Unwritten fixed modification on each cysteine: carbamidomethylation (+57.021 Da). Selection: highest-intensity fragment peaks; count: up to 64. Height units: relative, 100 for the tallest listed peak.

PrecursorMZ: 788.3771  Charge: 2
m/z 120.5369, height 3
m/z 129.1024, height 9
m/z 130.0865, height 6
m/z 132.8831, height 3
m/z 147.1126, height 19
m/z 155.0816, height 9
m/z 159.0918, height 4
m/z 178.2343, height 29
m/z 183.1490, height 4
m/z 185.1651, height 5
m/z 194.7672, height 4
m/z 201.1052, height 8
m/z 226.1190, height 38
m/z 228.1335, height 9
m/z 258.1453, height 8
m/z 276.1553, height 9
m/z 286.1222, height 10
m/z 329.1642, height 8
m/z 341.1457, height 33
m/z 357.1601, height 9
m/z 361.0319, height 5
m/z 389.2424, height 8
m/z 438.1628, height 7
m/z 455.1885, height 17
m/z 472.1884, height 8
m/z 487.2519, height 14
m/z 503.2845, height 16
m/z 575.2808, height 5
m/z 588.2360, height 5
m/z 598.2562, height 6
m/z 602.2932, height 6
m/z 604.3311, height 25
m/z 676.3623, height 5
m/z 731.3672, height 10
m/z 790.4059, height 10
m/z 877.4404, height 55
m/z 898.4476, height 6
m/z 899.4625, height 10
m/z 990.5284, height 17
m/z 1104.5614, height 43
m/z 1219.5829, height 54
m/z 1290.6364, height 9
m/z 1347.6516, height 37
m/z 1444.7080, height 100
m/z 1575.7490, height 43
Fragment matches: 147.1126 y1 +K; 276.1553 y2 +E; 389.2424 y3 +L; 503.2845 y4 +N; 604.3311 y5 +T; 790.4059 y6 +W; 877.4404 y7 +S; 990.5284 y8 +I; 1104.5614 y9 +N; 1219.5829 y10 +N[+0.9840]; 1290.6364 y11 +A; 1347.6516 y12 +G; 1444.7080 y13 +P; 286.1222 b3 +MPG; 357.1601 b4 +A; 472.1884 b5 +N[+0.9840]; 129.1024 y1-H2O; 130.0865 y1-NH3; 258.1453 y2-H2O; 487.2519 y8-NH3++; 201.1052 a2; 329.1642 a4; 1575.7490 precursor; 155.0816 internal-PG; 226.1190 internal-PGA; 228.1335 internal-NI; 341.1457 internal-PGAN[+0.9840]; 455.1885 internal-PGAN[+0.9840]N; 159.0918 Imm-W
Likeliest peptide: MPGAN[+0.9840]NISWTNLEK (very high, 98%)
Modifications: deamidation on N5
Chemical formula: C68H106N18O23S
Monoisotopic mass: 1574.7399 Da
Error: -0.2 ppm
Protein's organism: Trichoplusia ni
Observed mass: 1574.740 Da
Residues whose order the peaks leave open: none

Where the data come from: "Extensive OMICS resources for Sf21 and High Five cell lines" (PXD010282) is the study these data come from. Species in the dataset: Spodoptera frugiperda and Trichoplusia ni. Experimental condition: strain: High Five; material: cells; extract: tryptic peptides, high pH reversed-phase prefractionated; method: MaxQuant Andromeda peak list, HCD FTMS. The digest was prepared with trypsin. Fragment m/z values are singly charged equivalents where a charge could be assigned, and as recorded otherwise.